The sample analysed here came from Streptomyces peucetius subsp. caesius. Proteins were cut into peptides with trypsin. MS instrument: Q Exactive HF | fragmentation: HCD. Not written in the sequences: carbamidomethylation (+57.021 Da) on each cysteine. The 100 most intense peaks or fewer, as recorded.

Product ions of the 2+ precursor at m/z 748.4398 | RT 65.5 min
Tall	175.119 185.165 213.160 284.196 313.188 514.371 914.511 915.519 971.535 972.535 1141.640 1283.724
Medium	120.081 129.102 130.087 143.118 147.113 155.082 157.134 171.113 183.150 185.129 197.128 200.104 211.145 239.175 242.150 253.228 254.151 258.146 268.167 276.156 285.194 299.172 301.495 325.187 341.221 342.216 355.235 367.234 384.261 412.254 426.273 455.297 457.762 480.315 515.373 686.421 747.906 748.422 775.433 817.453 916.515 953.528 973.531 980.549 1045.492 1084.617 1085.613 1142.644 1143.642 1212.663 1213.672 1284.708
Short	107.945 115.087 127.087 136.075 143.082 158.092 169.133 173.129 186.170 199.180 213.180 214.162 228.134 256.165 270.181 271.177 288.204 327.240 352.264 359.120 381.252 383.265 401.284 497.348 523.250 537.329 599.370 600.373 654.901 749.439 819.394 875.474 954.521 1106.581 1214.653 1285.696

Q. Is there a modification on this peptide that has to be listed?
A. No, nothing to report.

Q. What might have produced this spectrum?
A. LVAAGLGPMGDLLLR (confidence 0.99)

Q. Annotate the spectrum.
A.
115.09	int. AA-CO
127.09	int. GP-CO
143.08	int. AA
143.12	int. VA-CO
155.08	int. GP
158.09	y_1-NH3+
171.11	int. VA
175.12	y_1+
185.17	a_2+
186.17	a_2+ isotope
200.10	int. AAG
213.16	b_2+
214.16	b_2+ isotope
228.13	int. GLG
242.15	int. VAA
268.17	int. LGP
271.18	y_2-NH3+
284.20	b_3+
288.20	y_2+
299.17	int. VAAG
313.19	int. AAGL
325.19	int. GLGP
327.24	a_4+
355.24	b_4+
384.26	y_3-NH3+
401.28	y_3+
412.25	b_5+
457.76	y_8++
497.35	y_4-NH3+
514.37	y_4+
515.37	y_4+ isotope
686.42	y_6+
817.45	y_7+
914.51	y_8+
915.52	y_8+ isotope
916.52	y_8+ 2nd isotope
953.53	y_9-H2O+
971.54	y_9+
972.54	y_9+ isotope
973.53	y_9+ 2nd isotope
1084.62	y_10+
1085.61	y_10+ isotope
1141.64	y_11+
1142.64	y_11+ isotope
1143.64	y_11+ 2nd isotope
1212.66	y_12+
1213.67	y_12+ isotope
1283.72	y_13+

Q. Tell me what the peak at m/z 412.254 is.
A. The peak at m/z 412.254 comes from b_5+, that is, the first 5 residues (LVAAG), charge 1+.